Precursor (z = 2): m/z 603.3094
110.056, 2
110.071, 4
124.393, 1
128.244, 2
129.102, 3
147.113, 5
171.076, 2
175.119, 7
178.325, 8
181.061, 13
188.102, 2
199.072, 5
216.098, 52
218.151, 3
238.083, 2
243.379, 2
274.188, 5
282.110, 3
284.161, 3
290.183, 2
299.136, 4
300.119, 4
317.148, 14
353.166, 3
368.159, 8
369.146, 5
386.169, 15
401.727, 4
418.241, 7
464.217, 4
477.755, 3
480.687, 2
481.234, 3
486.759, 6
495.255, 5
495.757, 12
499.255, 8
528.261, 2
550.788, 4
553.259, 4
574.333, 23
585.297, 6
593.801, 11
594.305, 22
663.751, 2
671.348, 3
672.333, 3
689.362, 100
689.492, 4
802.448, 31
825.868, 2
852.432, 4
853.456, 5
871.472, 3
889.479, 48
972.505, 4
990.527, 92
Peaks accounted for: y1 (175.119), y2 (274.188), y4 (418.241), y6 (574.333), y7 (689.362), y8 (802.448), y8²⁺ (401.727), y9 (889.479), y10 (990.527), b2 (216.098), b3 (317.148), y7-H2O (671.348), y7-NH3 (672.333), y9-H2O (871.472), y10-H2O (972.505), y10-H2O²⁺ (486.759), y11-H2O²⁺ (550.788), b2-NH3 (199.072), b3-H2O (299.136), b3-NH3 (300.119), b4-H2O (386.169), b5-H2O (499.255), a2 (188.102), p-H2O²⁺ (594.305)
Suggested sequence: SQTSIN[Deamidated]GVGSVR
How sure: firm
Alternative assignments: -
PTMs: deamidation on N6
Molecular formula: C48H84N16O20
Calculated monoisotopic mass: 1204.6048 Da
Share of listed intensity explained: 77%
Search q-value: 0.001
Precursor neutral mass: 1204.604 Da
Order not shown by the fragments: S1-Q2, G7-V8, G9-S10

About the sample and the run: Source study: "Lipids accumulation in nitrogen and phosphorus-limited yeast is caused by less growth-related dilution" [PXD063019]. The study's record names Yarrowia lipolytica and Rhodotorula toruloides. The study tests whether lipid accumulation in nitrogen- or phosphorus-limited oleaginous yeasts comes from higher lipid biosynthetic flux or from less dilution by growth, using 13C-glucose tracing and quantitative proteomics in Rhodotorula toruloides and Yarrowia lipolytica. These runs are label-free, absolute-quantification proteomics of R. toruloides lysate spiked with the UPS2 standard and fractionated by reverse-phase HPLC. Conditions of this sample: strain: IFO0880; material: cells; method: label-free data-dependent acquisition, Orbitrap Fusion Lumos. Proteins were digested with trypsin. Frag. method: HCD.